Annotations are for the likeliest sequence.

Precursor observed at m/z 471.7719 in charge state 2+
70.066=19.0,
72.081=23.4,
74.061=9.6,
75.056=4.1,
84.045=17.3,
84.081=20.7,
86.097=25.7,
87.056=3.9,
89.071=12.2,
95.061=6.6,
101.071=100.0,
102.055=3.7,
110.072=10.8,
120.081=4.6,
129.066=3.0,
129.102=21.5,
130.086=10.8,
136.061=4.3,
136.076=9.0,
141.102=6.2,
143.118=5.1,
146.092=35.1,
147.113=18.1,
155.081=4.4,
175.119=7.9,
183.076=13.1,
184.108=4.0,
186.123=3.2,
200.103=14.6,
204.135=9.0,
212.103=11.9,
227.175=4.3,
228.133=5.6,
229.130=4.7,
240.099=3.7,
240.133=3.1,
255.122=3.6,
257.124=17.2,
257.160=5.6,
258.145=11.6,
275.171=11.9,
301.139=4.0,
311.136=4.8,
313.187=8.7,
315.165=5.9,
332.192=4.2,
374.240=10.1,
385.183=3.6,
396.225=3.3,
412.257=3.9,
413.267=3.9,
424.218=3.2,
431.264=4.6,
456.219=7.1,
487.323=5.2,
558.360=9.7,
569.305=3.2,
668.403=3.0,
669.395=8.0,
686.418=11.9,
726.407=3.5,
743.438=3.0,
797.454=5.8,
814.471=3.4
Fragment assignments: immonium V (72.08), immonium Q-NH3 (84.05), immonium K-NH3 (84.08), immonium L/I (86.10), a1 (101.07), b1 (129.07), y1-H2O (129.10), y1-NH3 (130.09), y1 (147.11), internal-QA (200.10), internal-VQ (228.13), a2 (229.13), b2-NH3 (240.10), b2 (257.12), y2-H2O (257.16), y2-NH3 (258.15), y2 (275.17), internal-QAL (313.19), y3 (374.24), b3 (385.18), internal-QALV (412.26), b4 (456.22), y4 (487.32), y5 (558.36), b5 (569.31), y6-NH3 (669.40), y6 (686.42), y7-NH3 (797.45), y7 (814.47)
Likeliest peptide: (+57.02)-AQQALVQK, probable, 85%
Formula: C40H71N13O13
Bond coverage: 7 of 7
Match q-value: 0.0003
Observed mass: 941.529 Da
Order not fixed by the main ion series: none

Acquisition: Recorded for this sample: material: liver. The protease here was trypsin. Frag. method: HCD.